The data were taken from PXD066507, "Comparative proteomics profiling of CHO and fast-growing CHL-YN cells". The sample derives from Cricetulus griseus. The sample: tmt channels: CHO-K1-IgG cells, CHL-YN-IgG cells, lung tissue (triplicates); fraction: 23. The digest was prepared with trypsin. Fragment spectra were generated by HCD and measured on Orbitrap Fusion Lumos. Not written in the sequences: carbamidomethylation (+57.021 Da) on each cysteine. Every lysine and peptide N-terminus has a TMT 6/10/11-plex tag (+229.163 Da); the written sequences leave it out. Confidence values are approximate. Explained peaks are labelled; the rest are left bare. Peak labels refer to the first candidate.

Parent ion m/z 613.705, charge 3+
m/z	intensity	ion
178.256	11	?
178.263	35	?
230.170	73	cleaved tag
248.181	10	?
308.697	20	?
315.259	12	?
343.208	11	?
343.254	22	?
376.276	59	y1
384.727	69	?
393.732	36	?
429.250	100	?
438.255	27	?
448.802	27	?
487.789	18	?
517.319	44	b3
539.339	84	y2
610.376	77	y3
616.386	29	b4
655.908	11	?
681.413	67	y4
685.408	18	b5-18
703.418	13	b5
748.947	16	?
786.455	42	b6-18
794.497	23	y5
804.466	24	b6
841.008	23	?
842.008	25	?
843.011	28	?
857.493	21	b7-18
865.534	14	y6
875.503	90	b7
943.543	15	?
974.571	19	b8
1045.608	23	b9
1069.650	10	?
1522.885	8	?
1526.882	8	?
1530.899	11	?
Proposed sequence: STVVSTAVALAAYK, probability 99%
Chemical formula: C78[13C]8H145N17[15N]2O24
Intensity explained: 56%
Residues whose order the peaks leave open: S1-V3